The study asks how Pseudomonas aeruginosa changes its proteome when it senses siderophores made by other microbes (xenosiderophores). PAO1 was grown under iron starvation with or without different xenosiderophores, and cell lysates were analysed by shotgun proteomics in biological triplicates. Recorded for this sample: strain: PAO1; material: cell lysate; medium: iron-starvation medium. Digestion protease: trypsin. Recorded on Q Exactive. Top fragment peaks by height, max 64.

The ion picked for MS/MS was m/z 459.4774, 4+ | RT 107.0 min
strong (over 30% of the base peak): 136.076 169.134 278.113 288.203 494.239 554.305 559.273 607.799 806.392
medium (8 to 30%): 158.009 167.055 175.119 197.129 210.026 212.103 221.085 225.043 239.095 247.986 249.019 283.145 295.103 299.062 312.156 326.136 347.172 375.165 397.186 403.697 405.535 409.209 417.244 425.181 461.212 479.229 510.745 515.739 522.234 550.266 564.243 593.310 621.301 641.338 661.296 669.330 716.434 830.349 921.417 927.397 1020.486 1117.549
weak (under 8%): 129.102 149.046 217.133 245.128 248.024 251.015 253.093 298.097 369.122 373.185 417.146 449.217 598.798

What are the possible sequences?
- GGYFPVPPVDHDHEIR	confident, 99%

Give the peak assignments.
Y immonium at 136.076; internal PV-CO at 169.134; y1 at 175.119; internal PV at 197.129; internal FP-CO at 217.133; internal FP at 245.128; internal DH at 253.093; b3 at 278.113; y2 at 288.203; internal PVD at 312.156; y9+++ at 373.185; a4 at 397.186; y6++ at 403.697; y10+++ at 405.535; internal PPVD at 409.209; y3 at 417.244; b4 at 425.181; internal PVDH at 449.217; y7++ at 461.212; a5 at 494.239; y8++ at 510.745; b5 at 522.234; y9-H2O++ at 550.266; y4 at 554.305; y9++ at 559.273; internal PVDHD at 564.243; a6 at 593.310; y10-H2O++ at 598.798; y10++ at 607.799; b6 at 621.301; internal PPVDHD at 661.296; y5 at 669.330; y6 at 806.392; y7 at 921.417; y8 at 1020.486; y9 at 1117.549